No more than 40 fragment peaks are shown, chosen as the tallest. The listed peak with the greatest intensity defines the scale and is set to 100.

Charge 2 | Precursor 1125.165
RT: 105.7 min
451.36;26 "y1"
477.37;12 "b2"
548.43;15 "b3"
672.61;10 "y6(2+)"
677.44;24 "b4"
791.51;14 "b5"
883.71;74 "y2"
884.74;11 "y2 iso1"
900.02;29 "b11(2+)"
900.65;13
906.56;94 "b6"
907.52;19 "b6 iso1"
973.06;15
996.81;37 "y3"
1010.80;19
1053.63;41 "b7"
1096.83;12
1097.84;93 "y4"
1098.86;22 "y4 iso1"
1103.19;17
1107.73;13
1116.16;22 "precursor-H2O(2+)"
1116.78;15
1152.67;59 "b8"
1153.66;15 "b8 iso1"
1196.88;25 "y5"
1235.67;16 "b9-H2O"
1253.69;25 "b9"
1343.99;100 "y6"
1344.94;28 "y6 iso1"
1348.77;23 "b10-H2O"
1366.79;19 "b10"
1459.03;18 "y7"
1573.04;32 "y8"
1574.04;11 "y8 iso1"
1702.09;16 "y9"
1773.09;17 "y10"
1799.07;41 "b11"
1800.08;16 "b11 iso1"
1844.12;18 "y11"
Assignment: [+304.2071]-TAAENDFVTLK[+304.2071]K[+304.2071]
Chance of being right: 99%
Formula: C83[13C]21H172N18[15N]6O29
Calculated mass: 2248.3249 Da
Matched intensity: 91%
Protein's organism: Homo sapiens
Residues whose order the peaks leave open: none

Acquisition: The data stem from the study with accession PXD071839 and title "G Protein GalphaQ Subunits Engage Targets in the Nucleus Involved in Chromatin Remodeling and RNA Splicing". Species sampled: Homo sapiens. Experimental condition: strain: HEK293A; material: cells; extract: streptavidin pulldown of biotinylated proteins; multiplexed conditions: Galphaq(Q209L)-TurboID, Galphaq(wild type)-TurboID, TurboID-CaaX control. The digestion used trypsin. Spectra from Orbitrap Fusion, fragmentation method CID. Fragment masses are of low resolution, good to about 0.5 m/z.